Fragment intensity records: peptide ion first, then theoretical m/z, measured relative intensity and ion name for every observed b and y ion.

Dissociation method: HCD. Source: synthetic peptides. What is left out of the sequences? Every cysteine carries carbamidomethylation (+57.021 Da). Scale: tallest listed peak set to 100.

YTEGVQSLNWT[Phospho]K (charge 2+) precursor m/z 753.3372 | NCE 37
147.113 / 69 (y1)
265.118 / 100 (b2)
328.127 / 22 (y2)
628.249 / 57 (y4)
828.365 / 56 (y6)
1112.514 / 32 (y9)

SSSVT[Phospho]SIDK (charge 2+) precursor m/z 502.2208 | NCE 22
147.113 / 6 (y1)
175.071 / 46 (b2)
262.103 / 4 (b3)
262.140 / 9 (y2)
361.172 / 3 (b4)
371.673 / 1 (y6^2)
375.224 / 2 (y3)
415.189 / 29 (y7^2)
458.705 / 17 (y8^2)
462.256 / 10 (y4)
643.270 / 23 (y5)
742.338 / 17 (y6)
829.370 / 100 (y7)
857.329 / 4 (b8)
916.402 / 7 (y8)

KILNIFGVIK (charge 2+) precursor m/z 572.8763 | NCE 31
147.113 / 45 (y1)
242.186 / 23 (b2)
260.197 / 32 (y2)
355.270 / 9 (b3)
359.265 / 3 (y3)
393.747 / 3 (b7^2)
416.287 / 15 (y4)
452.287 / 9 (y8^2)
469.313 / 2 (b4)
563.355 / 29 (y5)
582.397 / 8 (b5)
729.466 / 8 (b6)
786.487 / 11 (b7)
790.482 / 33 (y7)
885.556 / 29 (b8)
903.566 / 100 (y8)
998.640 / 14 (b9)
1016.650 / 36 (y9)

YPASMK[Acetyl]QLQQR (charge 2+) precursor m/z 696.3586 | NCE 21
175.119 / 14 (y1)
261.123 / 24 (b2)
303.178 / 16 (y2)
332.160 / 29 (b3)
419.193 / 11 (b4)
431.236 / 23 (y3)
544.320 / 18 (y4)
550.233 / 9 (b5)
566.301 / 18 (y9^2)
614.827 / 100 (y10^2)
672.379 / 24 (y5)
720.339 / 14 (b6)
842.484 / 24 (y6)
848.397 / 11 (b7)
961.481 / 14 (b8)
973.525 / 19 (y7)
1060.557 / 43 (y8)
1089.540 / 9 (b9)
1131.594 / 34 (y9)
1217.598 / 7 (b10)
1228.647 / 2 (y10)

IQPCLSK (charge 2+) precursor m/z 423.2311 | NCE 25
234.145 / 2 (y2)
242.150 / 23 (b2)
302.660 / 4 (y5^2)
347.229 / 4 (y3)
507.260 / 3 (y4)
604.312 / 100 (y5)
732.371 / 3 (y6)